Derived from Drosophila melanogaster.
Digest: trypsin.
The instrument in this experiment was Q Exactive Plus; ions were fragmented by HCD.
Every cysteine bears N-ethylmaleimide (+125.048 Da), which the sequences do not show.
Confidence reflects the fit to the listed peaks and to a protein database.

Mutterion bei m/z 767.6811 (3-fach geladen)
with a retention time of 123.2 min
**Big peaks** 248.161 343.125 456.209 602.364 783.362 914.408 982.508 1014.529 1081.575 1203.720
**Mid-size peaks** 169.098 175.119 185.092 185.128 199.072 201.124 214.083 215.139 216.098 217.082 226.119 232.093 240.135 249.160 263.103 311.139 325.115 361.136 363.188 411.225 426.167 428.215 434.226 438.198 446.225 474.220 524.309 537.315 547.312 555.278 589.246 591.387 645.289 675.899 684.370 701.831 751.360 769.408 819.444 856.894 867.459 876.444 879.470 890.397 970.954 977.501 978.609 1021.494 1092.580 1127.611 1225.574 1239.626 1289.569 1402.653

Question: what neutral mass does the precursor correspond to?
M = (m/z − 1.00728) × 3 = 2300.021 Da.

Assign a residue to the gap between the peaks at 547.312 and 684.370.
The two peaks differ by 137.058; this matches histidine (H), residue mass 137.059.

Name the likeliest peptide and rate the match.
SGSELDFYIDDDM[+15.9949]IHIADTK
Probability: 99%

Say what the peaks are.
b4-H2O (343.125); y2 (248.161); b5-H2O (456.209); y15++ (914.408); y13++ (783.362); y11 (1289.569); y12++ (701.831); b4 (361.136); y4 (434.226); y6 (684.370); y14++ (856.894); b3 (232.093); y11++ (645.289); y12 (1402.653); int DFY (426.167); y16++ (970.954); b3-H2O (214.083); y13-CH4SO++ (751.360); a5 (446.225); y11-CH4SO (1225.574); b5 (474.220); y3 (363.188); y5 (547.312); b6 (589.246)

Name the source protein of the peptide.
Eukaryotic translation initiation factor 3 subunit L (eIF3l, Q9VTU4), residues 492 to 511.

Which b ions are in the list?
b3, b4, b5 and b6.

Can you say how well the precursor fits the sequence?
Using the theoretical m/z of 767.6791, one obtains an error of +2.6 ppm.

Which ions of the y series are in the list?
y2, y3, y4, y5, y6, y11, y12, y13, y14, y15 and y16.